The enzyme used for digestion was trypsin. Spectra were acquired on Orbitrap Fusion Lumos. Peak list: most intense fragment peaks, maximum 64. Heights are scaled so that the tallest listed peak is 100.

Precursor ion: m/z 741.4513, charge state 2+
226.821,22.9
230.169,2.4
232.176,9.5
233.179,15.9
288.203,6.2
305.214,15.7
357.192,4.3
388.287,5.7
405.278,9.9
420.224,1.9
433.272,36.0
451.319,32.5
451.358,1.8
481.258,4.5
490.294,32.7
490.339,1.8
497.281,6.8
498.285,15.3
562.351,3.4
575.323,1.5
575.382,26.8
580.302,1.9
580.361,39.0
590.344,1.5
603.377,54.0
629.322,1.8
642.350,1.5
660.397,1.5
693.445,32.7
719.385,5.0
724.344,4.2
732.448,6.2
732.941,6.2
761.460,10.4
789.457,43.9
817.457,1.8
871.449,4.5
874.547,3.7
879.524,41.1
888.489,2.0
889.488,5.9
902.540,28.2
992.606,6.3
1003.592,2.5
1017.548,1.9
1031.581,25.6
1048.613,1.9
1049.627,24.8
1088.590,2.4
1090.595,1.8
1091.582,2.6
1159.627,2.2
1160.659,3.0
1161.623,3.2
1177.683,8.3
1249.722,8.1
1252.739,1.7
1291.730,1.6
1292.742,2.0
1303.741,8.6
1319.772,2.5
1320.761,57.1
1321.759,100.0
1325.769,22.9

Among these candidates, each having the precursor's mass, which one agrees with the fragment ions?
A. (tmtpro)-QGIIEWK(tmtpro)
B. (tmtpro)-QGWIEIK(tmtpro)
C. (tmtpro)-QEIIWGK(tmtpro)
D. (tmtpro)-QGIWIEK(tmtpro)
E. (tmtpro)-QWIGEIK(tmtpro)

D.

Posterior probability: 99%
Ion assignments: 305.214 [tag ion]; 357.192 [GIW internal]; 405.278 [a1]; 433.272 [b1]; 451.319 [y1]; 490.294 [b2]; 562.351 [y2-H2O]; 575.382 [a3]; 580.361 [y2]; 603.377 [b3]; 693.445 [y3]; 732.448 [parent-H2O++]; 732.941 [parent-NH3++]; 761.460 [a4]; 789.457 [b4]; 874.547 [a5]; 879.524 [y4]; 902.540 [b5]; 992.606 [y5]; 1003.592 [a6]; 1031.581 [b6]; 1049.627 [y6]